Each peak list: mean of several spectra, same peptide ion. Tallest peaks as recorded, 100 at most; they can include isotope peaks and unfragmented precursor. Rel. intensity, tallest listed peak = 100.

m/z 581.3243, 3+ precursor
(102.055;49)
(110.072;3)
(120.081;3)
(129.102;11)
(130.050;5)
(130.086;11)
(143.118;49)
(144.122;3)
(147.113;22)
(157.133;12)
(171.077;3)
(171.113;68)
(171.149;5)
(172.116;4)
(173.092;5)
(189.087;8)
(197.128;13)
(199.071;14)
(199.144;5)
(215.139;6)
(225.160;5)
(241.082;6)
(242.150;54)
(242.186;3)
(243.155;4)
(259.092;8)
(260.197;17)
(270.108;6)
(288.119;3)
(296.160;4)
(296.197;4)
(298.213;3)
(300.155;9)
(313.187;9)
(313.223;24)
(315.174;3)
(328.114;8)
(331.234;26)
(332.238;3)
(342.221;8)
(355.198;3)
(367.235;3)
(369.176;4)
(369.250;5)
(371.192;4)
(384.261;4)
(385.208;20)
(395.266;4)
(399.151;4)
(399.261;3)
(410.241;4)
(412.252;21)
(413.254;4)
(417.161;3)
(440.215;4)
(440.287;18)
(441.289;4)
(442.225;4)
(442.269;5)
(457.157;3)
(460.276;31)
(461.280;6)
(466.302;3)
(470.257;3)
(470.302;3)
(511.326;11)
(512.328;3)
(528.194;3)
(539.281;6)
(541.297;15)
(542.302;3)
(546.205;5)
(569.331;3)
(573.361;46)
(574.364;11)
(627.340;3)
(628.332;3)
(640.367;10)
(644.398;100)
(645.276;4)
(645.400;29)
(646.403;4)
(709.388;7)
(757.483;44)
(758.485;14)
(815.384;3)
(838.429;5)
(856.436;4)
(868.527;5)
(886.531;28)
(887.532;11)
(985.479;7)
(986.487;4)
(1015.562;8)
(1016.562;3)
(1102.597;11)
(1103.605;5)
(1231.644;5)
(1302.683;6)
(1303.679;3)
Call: VAAVVAESEEIALEALK (prob. 99%)
Modified residues: none | Elemental formula: C77H132N18O27 | Protein match: Probable hypoxanthine oxidase XdhD (xdhD, Q46814) | Residues: 272-288 | Organism: Escherichia coli | Order taken from the database: V1-A2
Interpreted peaks: 147.113 -> y1 | 260.197 -> y2 | 331.234 -> y3 | 460.276 -> y4 | 573.361 -> y5 | 644.398 -> y6 | 757.483 -> y7 | 886.531 -> y8 | 1015.562 -> y9 | 1102.597 -> y10 | 1231.644 -> y11 | 1302.683 -> y12 | 171.113 -> b2 | 242.150 -> b3 | 440.287 -> b5 | 511.326 -> b6 | 640.367 -> b7 | 856.436 -> b9 | 985.479 -> b10 | 129.102 -> y1-H2O | 130.086 -> y1-NH3 | 242.186 -> y2-H2O | 313.223 -> y3-H2O | 442.269 -> y4-H2O | 709.388 -> b8-H2O | 838.429 -> b9-H2O | 143.118 -> a2 | 171.149 -> internal VV-CO | 199.144 -> internal VV | 241.082 -> internal EE-H2O | 259.092 -> internal EE | 270.108 -> internal AES-H2O | 288.119 -> internal AES | 298.213 -> internal IAL | 300.155 -> internal VAE | 385.208 -> internal ALEA | 417.161 -> internal AESE | 102.055 -> imm E | 144.122 -> a2 M+1 | 172.116 -> b2 M+1 | 243.155 -> b3 M+1 | 332.238 -> y3 M+1 | 441.289 -> b5 M+1 | 461.280 -> y4 M+1 | 512.328 -> b6 M+1 | 574.364 -> y5 M+1 | 645.400 -> y6 M+1 | 646.403 -> y6 M+2 | 758.485 -> y7 M+1 | 887.532 -> y8 M+1 | 986.487 -> b10 M+1 | 1016.562 -> y9 M+1 | 1103.605 -> y10 M+1 | 1303.679 -> y12 M+1

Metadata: Species sampled: Escherichia coli. The data were collected using HCD fragmentation.